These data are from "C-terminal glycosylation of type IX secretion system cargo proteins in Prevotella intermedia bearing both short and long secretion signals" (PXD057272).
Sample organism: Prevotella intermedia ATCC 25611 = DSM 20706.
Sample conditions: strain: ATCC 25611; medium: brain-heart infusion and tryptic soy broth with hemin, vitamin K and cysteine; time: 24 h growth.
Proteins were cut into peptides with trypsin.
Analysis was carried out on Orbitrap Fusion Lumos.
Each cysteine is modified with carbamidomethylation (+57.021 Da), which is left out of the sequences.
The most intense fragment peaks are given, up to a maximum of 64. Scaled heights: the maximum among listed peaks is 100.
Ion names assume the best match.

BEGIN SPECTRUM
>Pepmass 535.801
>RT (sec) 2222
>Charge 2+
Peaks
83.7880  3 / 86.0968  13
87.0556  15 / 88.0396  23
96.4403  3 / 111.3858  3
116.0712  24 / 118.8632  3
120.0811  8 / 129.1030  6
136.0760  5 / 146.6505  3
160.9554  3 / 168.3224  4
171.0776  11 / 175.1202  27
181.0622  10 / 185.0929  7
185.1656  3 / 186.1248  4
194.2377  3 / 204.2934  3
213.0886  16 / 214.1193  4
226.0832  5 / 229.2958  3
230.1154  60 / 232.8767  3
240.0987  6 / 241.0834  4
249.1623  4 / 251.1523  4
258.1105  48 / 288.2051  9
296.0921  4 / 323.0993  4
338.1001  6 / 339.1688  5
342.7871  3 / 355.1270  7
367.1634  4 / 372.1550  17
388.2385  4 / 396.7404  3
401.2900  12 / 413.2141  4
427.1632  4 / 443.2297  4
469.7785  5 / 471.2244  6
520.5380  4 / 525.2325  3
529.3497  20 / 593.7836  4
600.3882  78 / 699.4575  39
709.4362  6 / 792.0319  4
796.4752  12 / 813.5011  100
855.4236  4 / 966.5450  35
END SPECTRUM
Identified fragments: 175.1202 is y(1) +R; 288.2051 is y(2) +L; 401.2900 is y(3) +L; 529.3497 is y(4) +Q; 600.3882 is y(5) +A; 699.4575 is y(6) +V; 813.5011 is y(7) +N; 258.1105 is b(2) +NE[Methyl]; 372.1550 is b(3) +N; 471.2244 is b(4) +V; 796.4752 is y(7)-17; 469.7785 is y(8)-18^2; 240.0987 is b(2)-18; 241.0834 is b(2)-17; 355.1270 is b(3)-17; 525.2325 is b(5)-17; 87.0556 is a(1); 230.1154 is a(2); 443.2297 is a(4); 186.1248 is internal NV-28; 214.1193 is internal NV; 86.0968 is immonium L/I
Leading candidate: NE[Methyl]NVAQLLR (fairly confident)
Intensity explained: 66%
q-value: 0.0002